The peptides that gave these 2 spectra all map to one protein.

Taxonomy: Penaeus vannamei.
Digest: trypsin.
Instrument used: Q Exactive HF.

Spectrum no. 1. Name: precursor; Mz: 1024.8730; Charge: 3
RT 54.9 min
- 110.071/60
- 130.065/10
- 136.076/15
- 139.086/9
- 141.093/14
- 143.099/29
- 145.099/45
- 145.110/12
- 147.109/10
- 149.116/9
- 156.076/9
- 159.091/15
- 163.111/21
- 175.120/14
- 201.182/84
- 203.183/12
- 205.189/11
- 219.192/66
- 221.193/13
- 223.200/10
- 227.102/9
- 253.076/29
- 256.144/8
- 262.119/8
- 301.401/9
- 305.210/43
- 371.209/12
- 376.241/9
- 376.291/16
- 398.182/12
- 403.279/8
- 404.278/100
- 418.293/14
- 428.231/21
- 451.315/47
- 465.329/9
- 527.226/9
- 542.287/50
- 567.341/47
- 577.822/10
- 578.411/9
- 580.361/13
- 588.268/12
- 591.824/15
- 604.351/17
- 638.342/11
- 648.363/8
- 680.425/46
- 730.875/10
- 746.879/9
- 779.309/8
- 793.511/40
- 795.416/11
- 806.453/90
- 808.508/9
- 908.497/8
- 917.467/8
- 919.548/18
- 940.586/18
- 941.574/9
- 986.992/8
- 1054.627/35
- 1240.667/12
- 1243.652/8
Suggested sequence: [iTRAQ8plex]-VYILFNPWNEHDGTYLPEEK[iTRAQ8plex]
Assignment confidence: 99%
Also possible: nothing close
Matched peaks: {"404.28": "b1", "806.45": "y4", "110.07": "Imm-H", "567.34": "b2", "451.32": "y1", "680.43": "b3", "305.21": "tag ion", "793.51": "b4", "1054.63": "b6", "919.55": "y5", "940.59": "b5", "376.29": "a1", "136.08": "Imm-Y", "159.09": "Imm-W", "580.36": "y2", "398.18": "int NPW", "1240.67": "y8", "227.10": "int PE", "746.88": "y10++", "527.23": "int PWNE", "779.31": "int PWNEHD", "986.99": "b14-H2O++", "262.12": "int FN"}

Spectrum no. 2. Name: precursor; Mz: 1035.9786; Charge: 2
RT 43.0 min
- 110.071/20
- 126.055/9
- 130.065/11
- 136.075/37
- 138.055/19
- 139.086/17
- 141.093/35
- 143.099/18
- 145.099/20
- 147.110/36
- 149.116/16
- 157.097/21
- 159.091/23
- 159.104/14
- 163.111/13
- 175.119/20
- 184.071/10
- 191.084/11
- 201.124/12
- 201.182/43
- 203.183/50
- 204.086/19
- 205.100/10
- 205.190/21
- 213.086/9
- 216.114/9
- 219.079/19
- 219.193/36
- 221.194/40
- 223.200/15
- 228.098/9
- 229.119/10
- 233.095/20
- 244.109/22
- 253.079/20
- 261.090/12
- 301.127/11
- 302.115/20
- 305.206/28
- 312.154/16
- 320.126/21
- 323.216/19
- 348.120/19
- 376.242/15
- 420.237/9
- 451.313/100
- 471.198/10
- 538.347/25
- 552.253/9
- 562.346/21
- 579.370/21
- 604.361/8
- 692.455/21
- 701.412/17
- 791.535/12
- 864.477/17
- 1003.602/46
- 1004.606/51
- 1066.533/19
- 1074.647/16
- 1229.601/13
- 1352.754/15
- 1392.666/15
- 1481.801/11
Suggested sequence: TMSMEVYYSDYYSK[iTRAQ8plex]
Assignment confidence: 99%
Also possible: nothing close
Matched peaks: {"451.31": "y1", "136.08": "Imm-Y", "538.35": "y2", "320.13": "b3", "302.12": "b3-H2O", "233.10": "b2", "348.12": "int SME", "1066.53": "y6", "864.48": "y4", "701.41": "y3", "1392.67": "y8", "1229.60": "y7", "205.10": "a2"}

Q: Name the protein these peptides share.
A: protein-glutamine gamma-glutamyltransferase (A8QL63).

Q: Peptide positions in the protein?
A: VYILFNPWNEHDGTYLPEEK (190-209), TMSMEVYYSDYYSK (613-626).

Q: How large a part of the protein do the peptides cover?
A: 34 of the 757 residues, or 4%.